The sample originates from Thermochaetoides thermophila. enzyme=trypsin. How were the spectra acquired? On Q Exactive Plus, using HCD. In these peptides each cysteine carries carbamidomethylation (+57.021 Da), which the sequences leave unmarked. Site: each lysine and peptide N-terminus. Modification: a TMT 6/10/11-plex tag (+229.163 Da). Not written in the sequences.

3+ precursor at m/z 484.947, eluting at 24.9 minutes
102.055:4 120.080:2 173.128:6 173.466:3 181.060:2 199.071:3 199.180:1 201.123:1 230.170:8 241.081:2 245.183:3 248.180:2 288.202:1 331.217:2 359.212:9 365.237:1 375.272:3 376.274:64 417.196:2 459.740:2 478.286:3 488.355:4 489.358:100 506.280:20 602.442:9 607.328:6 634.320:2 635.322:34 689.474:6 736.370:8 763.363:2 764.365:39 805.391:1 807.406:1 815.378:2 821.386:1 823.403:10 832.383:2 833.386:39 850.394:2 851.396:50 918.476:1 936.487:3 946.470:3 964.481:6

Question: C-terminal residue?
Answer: It is lysine (K).

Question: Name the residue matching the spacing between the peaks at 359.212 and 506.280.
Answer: Peak-to-peak difference 147.068; matches phenylalanine (F), residue mass 147.068.

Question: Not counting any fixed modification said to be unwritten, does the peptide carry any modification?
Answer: No, there is none to report.

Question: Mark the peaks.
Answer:
  102.06 Imm-E
  120.08 Imm-F
  173.13 internal SI-CO
  201.12 internal SI
  230.17 tag ion
  245.18 y2++
  331.22 a1
  359.21 b1
  376.27 y1
  478.29 a2
  489.36 y2
  506.28 b2
  602.44 y3
  607.33 a3
  635.32 b3
  689.47 y4
  736.37 a4
  764.37 b4
  823.40 a5
  833.39 b5-H2O
  851.40 b5
  936.49 a6
  946.47 b6-H2O
  964.48 b6

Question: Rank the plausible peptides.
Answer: EFEESILK
Probability correct: 99%